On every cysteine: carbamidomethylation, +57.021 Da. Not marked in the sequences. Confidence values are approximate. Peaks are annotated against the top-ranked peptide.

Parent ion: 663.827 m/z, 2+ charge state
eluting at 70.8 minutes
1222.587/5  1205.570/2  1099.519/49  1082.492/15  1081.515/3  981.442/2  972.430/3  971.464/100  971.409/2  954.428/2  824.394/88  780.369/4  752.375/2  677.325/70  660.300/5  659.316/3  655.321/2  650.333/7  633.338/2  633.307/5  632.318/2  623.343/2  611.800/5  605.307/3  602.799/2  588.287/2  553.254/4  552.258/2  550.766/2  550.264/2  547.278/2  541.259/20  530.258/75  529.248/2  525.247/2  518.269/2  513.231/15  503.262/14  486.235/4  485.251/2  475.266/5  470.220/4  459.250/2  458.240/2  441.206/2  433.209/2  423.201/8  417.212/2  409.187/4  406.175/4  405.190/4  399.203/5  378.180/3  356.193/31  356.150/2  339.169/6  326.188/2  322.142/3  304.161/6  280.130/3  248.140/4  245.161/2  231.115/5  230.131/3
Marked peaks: 304.161 [y2] | 530.258 [y4] | 677.325 [y5] | 339.169 [y5++] | 824.394 [y6] | 971.464 [y7] | 486.235 [y7++] | 1099.519 [y8] | 550.264 [y8++] | 356.193 [b3] | 503.262 [b4] | 650.333 [b5] | 513.231 [y4-NH3] | 659.316 [y5-H2O] | 660.300 [y5-NH3] | 954.428 [y7-NH3] | 1081.515 [y8-H2O] | 1082.492 [y8-NH3] | 541.259 [y8-H2O++] | 485.251 [b4-H2O] | 632.318 [b5-H2O] | 633.307 [b5-NH3] | 780.369 [b6-NH3] | 475.266 [a4] | 655.321 [precursor-NH3++] | 423.201 [internal-QFF] | 550.766 [y8++ iso1]
Top hit: NLQFFFPEER
How sure: 99%
Mods: none
Chemical formula: C63H87N15O17
Theoretical neutral mass: 1325.6404 Da
Bonds covered: 6 of 9
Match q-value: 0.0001
Precursor neutral mass: 1325.639 Da

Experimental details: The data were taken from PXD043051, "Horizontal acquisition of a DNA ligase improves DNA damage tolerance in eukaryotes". The analysed material came from Adineta vaga. Conditions of this sample: material: whole animal soluble protein extract. Digestion enzyme: trypsin. MS used: timsTOF Pro.